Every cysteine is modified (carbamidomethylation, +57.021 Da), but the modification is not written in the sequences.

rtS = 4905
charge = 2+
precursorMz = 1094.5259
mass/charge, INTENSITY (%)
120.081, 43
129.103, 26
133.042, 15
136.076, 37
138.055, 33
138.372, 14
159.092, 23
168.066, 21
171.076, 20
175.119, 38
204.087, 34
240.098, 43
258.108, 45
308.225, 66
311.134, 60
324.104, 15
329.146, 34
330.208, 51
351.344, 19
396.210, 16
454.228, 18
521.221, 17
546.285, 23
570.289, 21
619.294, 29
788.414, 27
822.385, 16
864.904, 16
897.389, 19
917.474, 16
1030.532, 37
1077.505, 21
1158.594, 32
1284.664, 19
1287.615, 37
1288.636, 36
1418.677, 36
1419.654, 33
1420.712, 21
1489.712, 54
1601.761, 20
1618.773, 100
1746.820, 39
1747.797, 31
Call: EQALQEAMEQLEQ[Deamidated]LELER
Confidence: fairly confident
Mass error: +0.3 ppm | Share of listed intensity explained: 47% | Bonds covered: 12 of 17 | Organism: Homo sapiens | Precursor neutral mass: 2187.037 Da | Order not shown by the fragments: E1-Q2, M8-E9, Q13-L14, E15-E17
Peak assignments: y1 at 175.119 | b2-H2O at 240.098 | b2 at 258.108 | b3-H2O at 311.134 | b3 at 329.146 | y4 at 546.285 | b5 at 570.289 | y6 at 788.414 | y14-H2O²⁺ at 864.904 | y7 at 917.474 | y8 at 1030.532 | y9 at 1158.594 | y11 at 1418.677 | y12 at 1489.712 | y13-NH3 at 1601.761 | y13 at 1618.773 | y14 at 1746.820

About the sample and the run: Sample: Homo sapiens. The study compares the glomerular proteome of two forms of C3 glomerulopathy, dense deposit disease and C3 glomerulonephritis, to explain why deposits appear dense only in dense deposit disease. Glomeruli were laser-microdissected from kidney biopsies of patient cases and controls and analysed by label-free LC-MS/MS. Conditions of this sample: material: laser-microdissected glomeruli (FFPE kidney biopsy). Peptides were produced with trypsin as the protease.